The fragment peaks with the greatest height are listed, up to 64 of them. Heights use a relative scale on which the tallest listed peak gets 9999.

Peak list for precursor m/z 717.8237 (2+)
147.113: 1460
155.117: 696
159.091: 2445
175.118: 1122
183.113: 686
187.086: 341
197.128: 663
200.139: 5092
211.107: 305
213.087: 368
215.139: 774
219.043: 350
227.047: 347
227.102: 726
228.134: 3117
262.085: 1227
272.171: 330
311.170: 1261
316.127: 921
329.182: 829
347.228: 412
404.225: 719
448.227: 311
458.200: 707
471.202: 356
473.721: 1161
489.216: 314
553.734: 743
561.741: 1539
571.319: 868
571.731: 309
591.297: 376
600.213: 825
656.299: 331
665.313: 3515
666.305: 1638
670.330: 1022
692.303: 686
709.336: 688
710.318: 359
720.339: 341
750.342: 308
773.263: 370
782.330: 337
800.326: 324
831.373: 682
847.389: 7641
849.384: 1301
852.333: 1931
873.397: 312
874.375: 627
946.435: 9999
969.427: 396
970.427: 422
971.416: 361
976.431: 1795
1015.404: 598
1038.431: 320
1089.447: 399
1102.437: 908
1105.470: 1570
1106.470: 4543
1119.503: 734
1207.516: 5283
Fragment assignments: y1 at 147.113, y3 at 347.228, y5 at 591.297, y6 at 720.339, y7 at 849.384, y8 at 946.435, y8^2+ at 473.721, y9 at 1106.470, y9^2+ at 553.734, y10 at 1207.516, b2 at 228.134, b3 at 329.182, b4 at 489.216, y7-18 at 831.373, y9-17 at 1089.447, b2-17 at 211.107, b3-18 at 311.170, b4-18 at 471.202, a2 at 200.139, LT-18 internal at 197.128, LT internal at 215.139, PE internal at 227.102, TC[Carbamidomethyl] internal at 262.085, PEEED internal at 600.213
Peptide: NLTC[Carbamidomethyl]PEEEDTVK
Confidence: confident
Alternatives: n/a
Elemental formula: C58H95N15O25S; Error: -1.1 ppm; Explained intensity: 52%; Measured neutral mass: 1433.633 Da

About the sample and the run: The sample was prepared from Homo sapiens. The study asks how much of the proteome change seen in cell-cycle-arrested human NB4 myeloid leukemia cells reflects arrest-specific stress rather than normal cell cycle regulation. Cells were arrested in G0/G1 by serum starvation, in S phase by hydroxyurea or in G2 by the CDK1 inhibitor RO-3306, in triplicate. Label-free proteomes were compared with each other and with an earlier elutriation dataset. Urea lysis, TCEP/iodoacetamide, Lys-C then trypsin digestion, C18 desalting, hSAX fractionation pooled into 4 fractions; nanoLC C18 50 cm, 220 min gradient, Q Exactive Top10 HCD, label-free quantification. Sample details: strain: NB4; material: cells; medium: RPMI-1640; method: label-free nanoLC-MS/MS, Q Exactive, Top10 HCD. The proteins underwent trypsin digestion. These are HCD spectra.